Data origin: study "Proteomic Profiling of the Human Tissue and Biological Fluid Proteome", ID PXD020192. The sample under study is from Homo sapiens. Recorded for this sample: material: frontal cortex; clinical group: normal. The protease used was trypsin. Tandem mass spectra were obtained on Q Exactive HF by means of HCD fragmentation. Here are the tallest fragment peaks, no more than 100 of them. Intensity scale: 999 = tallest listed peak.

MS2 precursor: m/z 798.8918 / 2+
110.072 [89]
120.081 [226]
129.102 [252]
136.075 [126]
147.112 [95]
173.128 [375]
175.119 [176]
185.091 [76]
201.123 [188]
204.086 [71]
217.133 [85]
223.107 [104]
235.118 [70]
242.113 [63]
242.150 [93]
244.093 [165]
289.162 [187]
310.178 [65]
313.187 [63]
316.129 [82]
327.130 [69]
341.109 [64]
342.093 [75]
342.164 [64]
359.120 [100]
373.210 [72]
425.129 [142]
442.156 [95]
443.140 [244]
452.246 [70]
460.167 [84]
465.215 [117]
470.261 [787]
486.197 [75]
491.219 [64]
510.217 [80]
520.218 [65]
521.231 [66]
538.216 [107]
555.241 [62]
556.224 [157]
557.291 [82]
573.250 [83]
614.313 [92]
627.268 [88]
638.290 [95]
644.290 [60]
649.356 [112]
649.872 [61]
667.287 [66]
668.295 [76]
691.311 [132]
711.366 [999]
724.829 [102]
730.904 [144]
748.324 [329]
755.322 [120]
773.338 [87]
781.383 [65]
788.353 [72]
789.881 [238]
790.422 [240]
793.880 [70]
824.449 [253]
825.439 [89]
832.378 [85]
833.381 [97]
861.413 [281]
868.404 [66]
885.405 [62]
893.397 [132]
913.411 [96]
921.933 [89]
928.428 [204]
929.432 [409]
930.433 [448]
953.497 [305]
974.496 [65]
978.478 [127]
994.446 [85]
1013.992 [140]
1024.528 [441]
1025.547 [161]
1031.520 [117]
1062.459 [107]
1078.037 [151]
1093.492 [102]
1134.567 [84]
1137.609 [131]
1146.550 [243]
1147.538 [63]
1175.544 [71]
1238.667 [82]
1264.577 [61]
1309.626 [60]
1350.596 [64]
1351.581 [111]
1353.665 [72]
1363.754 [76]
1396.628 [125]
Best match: QDDTLAELPGSPPEK
Conf.: 99%
Elemental formula: C68H109N17O27
Calculated monoisotopic mass: 1595.7679 Da
Precursor mass error: +0.7 ppm
Intensity explained: 39%
Bond coverage: 12 of 14
Source protein: Reticulon-3 (RTN3, O95197)
Location: 443-457
Precursor neutral mass: 1595.769 Da
Fragment annotation:
147.112,y1
373.210,y3
470.261,y4
557.291,y5
614.313,y6
711.366,y7
824.449,y8
953.497,y9
1024.528,y10
1137.609,y11
1238.667,y12
244.093,b2
359.120,b3
460.167,b4
573.250,b5
644.290,b6
773.338,b7
129.102,y1-H2O
452.246,y4-H2O
341.109,b3-H2O
342.093,b3-NH3
442.156,b4-H2O
443.140,b4-NH3
555.241,b5-H2O
556.224,b5-NH3
627.268,b6-NH3
755.322,b7-H2O
868.404,b8-H2O
789.881,prec-H2O²⁺
242.113,internal PGS